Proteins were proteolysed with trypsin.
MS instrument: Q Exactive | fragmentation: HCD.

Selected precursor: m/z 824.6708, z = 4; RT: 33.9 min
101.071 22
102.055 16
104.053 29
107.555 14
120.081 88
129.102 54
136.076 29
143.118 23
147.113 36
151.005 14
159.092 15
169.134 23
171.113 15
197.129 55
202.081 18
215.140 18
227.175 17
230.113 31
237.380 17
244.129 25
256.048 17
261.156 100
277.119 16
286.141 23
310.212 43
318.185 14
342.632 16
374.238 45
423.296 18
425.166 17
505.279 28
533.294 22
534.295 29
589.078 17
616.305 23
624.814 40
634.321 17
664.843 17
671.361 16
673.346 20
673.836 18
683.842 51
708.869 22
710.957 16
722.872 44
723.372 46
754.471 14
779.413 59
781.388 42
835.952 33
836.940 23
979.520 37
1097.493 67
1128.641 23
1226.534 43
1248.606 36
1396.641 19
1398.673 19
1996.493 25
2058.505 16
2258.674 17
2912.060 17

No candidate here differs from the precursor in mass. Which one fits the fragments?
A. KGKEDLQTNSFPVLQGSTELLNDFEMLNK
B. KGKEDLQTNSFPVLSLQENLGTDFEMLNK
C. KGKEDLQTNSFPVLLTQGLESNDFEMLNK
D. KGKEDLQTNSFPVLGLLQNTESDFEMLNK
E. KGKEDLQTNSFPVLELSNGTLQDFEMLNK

The answer is C.

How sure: near certain, 99%
Explained peaks:
| m/z | ion |
|---|---|
| 261.156 | y2 |
| 120.081 | F immonium |
| 1097.493 | y9 |
| 779.413 | b14^2 |
| 197.129 | PV internal |
| 129.102 | y1-H2O |
| 723.372 | b13^2 isotope |
| 374.238 | y3 |
| 722.872 | b13^2 |
| 1226.534 | y10 |
| 310.212 | PVL internal |
| 781.388 | y6 |
| 624.814 | b11^2 |
| 147.113 | y1 |
| 1248.606 | b11 |
| 835.952 | b15^2 |
| 230.113 | QT internal |
| 104.053 | M immonium |
| 505.279 | y4 |
| 244.129 | y2-NH3 |
| 169.134 | PV-CO internal |
| 616.305 | y5-H2O |
| 143.118 | GL-CO internal |
| 101.071 | Q immonium |
| 673.346 | b12^2 |
| 1396.641 | y12 |
| 423.296 | PVLL internal |
| 215.140 | LT internal |
| 202.081 | NS internal |
| 227.175 | LL internal |
| 634.321 | y5 |
| 671.361 | b6 |
| 102.055 | E immonium |
| 277.119 | FE internal |
| 171.113 | GL internal |